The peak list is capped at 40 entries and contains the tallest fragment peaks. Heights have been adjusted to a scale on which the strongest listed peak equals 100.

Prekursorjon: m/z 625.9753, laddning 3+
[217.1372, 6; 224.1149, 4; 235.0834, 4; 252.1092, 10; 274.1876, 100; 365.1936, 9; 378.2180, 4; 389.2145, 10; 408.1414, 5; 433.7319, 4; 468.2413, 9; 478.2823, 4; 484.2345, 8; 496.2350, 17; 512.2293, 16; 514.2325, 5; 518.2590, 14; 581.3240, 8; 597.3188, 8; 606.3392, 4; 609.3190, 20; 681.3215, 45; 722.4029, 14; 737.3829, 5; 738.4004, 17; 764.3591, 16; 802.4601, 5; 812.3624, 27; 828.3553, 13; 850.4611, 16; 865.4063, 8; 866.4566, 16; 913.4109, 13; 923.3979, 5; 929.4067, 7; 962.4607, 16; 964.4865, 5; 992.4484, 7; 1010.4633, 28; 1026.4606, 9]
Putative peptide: LM(ox)NHILQPTMYEDVR
Certainty: 0.75
Runners-up: LMNHILQPTM(ox)YEDVR (0.25)
Taxon: Galleria mellonella
Assigned peaks (top candidate):
[217.1372, 6 = unassigned; 224.1149, 4 = internal NH-CO; 235.0834, 4 = unassigned; 252.1092, 10 = internal NH; 274.1876, 100 = y(2)+; 365.1936, 9 = internal NHI; 378.2180, 4 = unassigned; 389.2145, 10 = y(3)+; 408.1414, 5 = internal YED; 433.7319, 4 = b(7)++; 468.2413, 9 = unassigned; 478.2823, 4 = unassigned; 484.2345, 8 = a(4)+; 496.2350, 17 = unassigned; 512.2293, 16 = b(4)+; 514.2325, 5 = unassigned; 518.2590, 14 = y(4)+; 581.3240, 8 = unassigned; 597.3188, 8 = unassigned; 606.3392, 4 = unassigned; 609.3190, 20 = unassigned; 681.3215, 45 = y(5)+; 722.4029, 14 = unassigned; 737.3829, 5 = unassigned; 738.4004, 17 = b(6)+; 764.3591, 16 = unassigned; 802.4601, 5 = b(7)-CH4SO+; 812.3624, 27 = y(6)+; 828.3553, 13 = unassigned; 850.4611, 16 = unassigned; 865.4063, 8 = unassigned; 866.4566, 16 = b(7)+; 913.4109, 13 = y(7)+; 923.3979, 5 = unassigned; 929.4067, 7 = unassigned; 962.4607, 16 = unassigned; 964.4865, 5 = unassigned; 992.4484, 7 = y(8)-H2O+; 1010.4633, 28 = y(8)+; 1026.4606, 9 = unassigned]

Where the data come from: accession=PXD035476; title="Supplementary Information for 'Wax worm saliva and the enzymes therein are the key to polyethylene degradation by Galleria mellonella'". The sample was prepared from Galleria mellonella. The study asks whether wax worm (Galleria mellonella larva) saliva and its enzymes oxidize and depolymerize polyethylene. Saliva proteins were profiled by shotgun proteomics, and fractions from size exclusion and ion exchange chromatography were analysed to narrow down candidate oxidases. Experimental condition: material: saliva; time: larva; medium: beeswax. The peptides result from digestion with trypsin. Recorded on Q Exactive HF.